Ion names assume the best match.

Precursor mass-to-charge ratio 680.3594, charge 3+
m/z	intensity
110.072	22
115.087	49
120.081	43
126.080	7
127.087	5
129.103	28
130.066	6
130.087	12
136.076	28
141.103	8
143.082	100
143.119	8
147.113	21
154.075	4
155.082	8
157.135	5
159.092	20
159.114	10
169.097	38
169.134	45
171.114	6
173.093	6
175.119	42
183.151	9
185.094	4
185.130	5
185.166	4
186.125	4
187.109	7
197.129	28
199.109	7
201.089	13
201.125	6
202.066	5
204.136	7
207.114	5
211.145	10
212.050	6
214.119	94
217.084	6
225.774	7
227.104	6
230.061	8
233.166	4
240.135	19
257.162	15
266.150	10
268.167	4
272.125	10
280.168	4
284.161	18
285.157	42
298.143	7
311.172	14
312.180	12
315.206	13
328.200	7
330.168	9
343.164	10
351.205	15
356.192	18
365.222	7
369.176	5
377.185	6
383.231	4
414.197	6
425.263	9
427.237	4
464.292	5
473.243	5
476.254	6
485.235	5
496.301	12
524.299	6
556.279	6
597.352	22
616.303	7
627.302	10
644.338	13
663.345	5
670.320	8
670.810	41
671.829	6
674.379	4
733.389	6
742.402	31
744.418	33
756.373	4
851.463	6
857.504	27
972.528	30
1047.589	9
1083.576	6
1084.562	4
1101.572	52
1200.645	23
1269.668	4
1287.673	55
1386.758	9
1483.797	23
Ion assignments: y1 (175.119) | y2 (312.180) | y3 (425.263) | y4 (496.301) | y5 (597.352) | y6 (744.418) | y7 (857.504) | y8 (972.528) | y9 (1101.572) | y10 (1200.645) | y11 (1287.673) | y11 2+ (644.338) | y13 (1483.797) | y13 2+ (742.402) | b2 (143.082) | b3 (214.119) | b4 (285.157) | b5 (356.192) | b7 (556.279) | y11-H2O (1269.668) | a2 (115.087) | a3 (186.125) | a4 (257.162) | a5 (328.200) | int TA-H2O (155.082) | int AL-CO (157.135) | int VS-CO (159.114) | int VS-H2O (169.097) | int PV-CO (169.134) | int TA (173.093) | int AL (185.130) | int VS (187.109) | int PV (197.129) | int EP-CO (199.109) | int AE (201.089) | int EP (227.104) | int PVS-H2O (266.150) | int AAE (272.125) | int PVS (284.161) | int AEP (298.143) | int AAAE (343.164) | int AAEP (369.176) | int PVSV (383.231) | int PVSVED (627.302) | imm(H) (110.072) | imm(F) (120.081)
Putative IDs:
  AAAAAAEPVSVEDLFTALHR - 99%
Modifications: none | Share of listed intensity explained: 69% | Bonds covered: 16 of 19 | Residues whose order the peaks leave open: A6-E7, P8-V9

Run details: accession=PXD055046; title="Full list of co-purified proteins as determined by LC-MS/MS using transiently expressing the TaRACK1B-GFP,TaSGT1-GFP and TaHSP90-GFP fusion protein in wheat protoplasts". The sample comes from Triticum aestivum. Sample details: material: protoplasts; genotype: transient expression of TaSGT1-GFP; treatment: bait TaSGT1-GFP; time: 16 h after transfection; extract: immunoprecipitation eluate. The proteins had been digested by trypsin. Fragmentation was carried out by HCD.